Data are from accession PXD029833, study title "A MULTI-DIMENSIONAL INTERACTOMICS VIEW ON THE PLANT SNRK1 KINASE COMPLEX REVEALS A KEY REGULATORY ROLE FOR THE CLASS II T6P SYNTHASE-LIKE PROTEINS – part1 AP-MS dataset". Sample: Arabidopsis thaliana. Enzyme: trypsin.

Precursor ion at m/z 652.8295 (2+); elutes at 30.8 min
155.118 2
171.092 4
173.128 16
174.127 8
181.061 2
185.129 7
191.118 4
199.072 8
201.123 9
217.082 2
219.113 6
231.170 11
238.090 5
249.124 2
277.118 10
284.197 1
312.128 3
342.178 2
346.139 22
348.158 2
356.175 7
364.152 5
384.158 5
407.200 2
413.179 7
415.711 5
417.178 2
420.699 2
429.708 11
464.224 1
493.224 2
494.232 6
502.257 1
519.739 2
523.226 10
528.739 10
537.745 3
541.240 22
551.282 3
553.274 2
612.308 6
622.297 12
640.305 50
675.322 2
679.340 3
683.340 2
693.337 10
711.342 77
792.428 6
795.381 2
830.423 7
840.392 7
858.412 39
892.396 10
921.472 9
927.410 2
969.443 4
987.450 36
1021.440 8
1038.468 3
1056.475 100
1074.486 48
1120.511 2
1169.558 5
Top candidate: SSHTQVAFESIV (0.99)
Mods: none | Molecular formula: C57H89N15O20 | Monoisotopic mass: 1303.6408 Da | Error: +2.8 ppm | Intensity explained: 84% | Bonds covered: 8 of 11
Fragment matches: 173.128: internal-SI-CO, 191.118: internal-AF-CO, 199.072: internal-ES-H2O, 201.123: internal-SI, 217.082: internal-ES, 219.113: internal-AF, 231.170: y2+, 249.124: internal-FE-CO, 277.118: internal-FE, 312.128: b3+, 346.139: internal-FES-H2O, 348.158: internal-AFE, 356.175: b7++, 364.152: internal-FES, 413.179: b4+, 420.699: b8-H2O++, 429.708: b8++, 494.232: b9++, 523.226: b5-H2O+, 528.739: b10-H2O++, 537.745: b10++, 541.240: b5+, 612.308: a6+, 622.297: b6-H2O+, 640.305: b6+, 693.337: b7-H2O+, 711.342: b7+, 840.392: b8-H2O+, 858.412: b8+, 969.443: b9-H2O+, 987.450: b9+, 1056.475: b10-H2O+, 1074.486: b10+, 1169.558: b11-H2O+